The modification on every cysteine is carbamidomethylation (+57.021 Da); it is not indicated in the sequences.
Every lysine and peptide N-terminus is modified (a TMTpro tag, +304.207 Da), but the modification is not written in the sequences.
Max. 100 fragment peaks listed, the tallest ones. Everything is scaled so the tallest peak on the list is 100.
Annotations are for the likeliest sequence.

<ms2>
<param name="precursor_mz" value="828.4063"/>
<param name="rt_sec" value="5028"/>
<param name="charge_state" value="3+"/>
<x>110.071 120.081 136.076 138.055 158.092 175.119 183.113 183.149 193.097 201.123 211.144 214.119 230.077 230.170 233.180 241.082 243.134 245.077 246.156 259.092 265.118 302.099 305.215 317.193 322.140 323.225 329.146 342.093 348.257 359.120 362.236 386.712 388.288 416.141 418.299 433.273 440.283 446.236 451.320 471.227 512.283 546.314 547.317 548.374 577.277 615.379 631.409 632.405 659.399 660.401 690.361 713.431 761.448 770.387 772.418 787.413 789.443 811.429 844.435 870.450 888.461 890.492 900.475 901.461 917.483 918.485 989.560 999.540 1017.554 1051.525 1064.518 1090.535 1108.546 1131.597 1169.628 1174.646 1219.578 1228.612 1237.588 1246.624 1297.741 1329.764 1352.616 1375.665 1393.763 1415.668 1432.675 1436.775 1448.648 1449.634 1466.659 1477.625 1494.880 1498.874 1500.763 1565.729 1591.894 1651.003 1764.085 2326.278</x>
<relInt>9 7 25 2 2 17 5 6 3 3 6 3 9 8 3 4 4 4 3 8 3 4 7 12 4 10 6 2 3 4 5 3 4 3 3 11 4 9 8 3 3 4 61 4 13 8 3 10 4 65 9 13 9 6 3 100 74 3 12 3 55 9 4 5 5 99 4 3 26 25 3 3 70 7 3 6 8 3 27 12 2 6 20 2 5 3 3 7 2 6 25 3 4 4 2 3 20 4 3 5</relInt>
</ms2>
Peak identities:
y7	787.413
b6	918.485
b5	789.443
y10	1108.546
b4	660.401
b3	547.317
y8	888.461
y11	1237.588
b7	1017.554
y9	1051.525
y13	1466.659
imm(Y)	136.076
y12	1352.616
y1	175.119
y5	577.277
b9	1246.624
y3	317.193
b2	433.273
a4	632.405
a5	761.448
a6	890.492
int. ND	230.077
y4	446.236
y6	690.361
int. EE	259.092
y11-18	1219.578
b8	1131.597
tag ion	305.215
int. PL-28	183.149
int. VND	329.146
int. PL	211.144
y7-17	770.387
y13-17	1449.634
b6-17	901.461
b1	362.236
int. DE	245.077
int. NDE	359.120
b6-18	900.475
int. EE-18	241.082
int. LE	243.134
a7	989.560
int. DEG	302.099
int. GYT	322.140
int. PLME	471.227
int. VN	214.119
b7-18	999.540
y2	246.156
y10-18	1090.535
y8-18	870.450
b9-18	1228.612
y14	1565.729
b5-17	772.418
int. YT	265.118
b11-17	1415.668
int. NDEG	416.141
y1-17	158.092
b10	1375.665
y13-18	1448.648
Sequences that fit:
- GANLEEVNDEGYTPLMEAAR 99%
Monoisotopic mass: 2482.1971 Da
Precursor error: +0.0 ppm
Bond coverage: 19 of 19
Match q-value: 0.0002
Measured neutral mass: 2482.197 Da

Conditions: Source organism: Rattus norvegicus. Recorded for this sample: material: hippocampus; time: young adult (8 weeks old at start); tmt mix: ethanol gavage and water gavage rats; fraction: 9. For digestion, trypsin was used. Acquired on Q Exactive HF.